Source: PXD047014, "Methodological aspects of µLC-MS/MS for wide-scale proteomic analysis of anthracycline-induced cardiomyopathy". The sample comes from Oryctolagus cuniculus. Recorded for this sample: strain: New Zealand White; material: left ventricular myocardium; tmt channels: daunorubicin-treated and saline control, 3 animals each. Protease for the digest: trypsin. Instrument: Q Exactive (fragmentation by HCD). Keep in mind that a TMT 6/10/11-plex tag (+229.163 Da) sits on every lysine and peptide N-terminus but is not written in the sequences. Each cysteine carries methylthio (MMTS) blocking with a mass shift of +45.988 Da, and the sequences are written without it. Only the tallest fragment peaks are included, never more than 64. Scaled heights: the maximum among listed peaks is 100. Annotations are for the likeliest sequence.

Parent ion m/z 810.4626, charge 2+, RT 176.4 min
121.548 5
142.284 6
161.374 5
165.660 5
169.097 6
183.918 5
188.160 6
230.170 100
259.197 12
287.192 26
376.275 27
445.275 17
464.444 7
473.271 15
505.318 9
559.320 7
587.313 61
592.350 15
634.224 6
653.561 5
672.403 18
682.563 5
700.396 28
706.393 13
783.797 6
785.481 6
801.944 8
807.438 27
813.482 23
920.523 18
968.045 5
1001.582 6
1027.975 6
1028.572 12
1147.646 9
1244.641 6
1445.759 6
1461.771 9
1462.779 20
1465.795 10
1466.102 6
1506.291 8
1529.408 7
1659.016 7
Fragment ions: 230.170 intact tag | 259.197 a1 | 287.192 b1 | 376.275 y1 | 445.275 a2 | 473.271 b2 | 505.318 y2 | 559.320 a3 | 587.313 b3 | 592.350 y3 | 672.403 a4 | 700.396 b4 | 706.393 y4 | 785.481 a5 | 801.944 prec-NH3²⁺ | 807.438 y5 | 813.482 b5 | 920.523 y6 | 1028.572 b7 | 1147.646 y8 | 1244.641 b9
Proposed peptide: GWNILTNSEK
Confidence: 0.99
Precursor error: +1.4 ppm
Share of listed intensity explained: 74%
Cleavages seen: 9 of 9
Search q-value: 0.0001
Protein's organism: Oryctolagus cuniculus
Order not shown by the fragments: none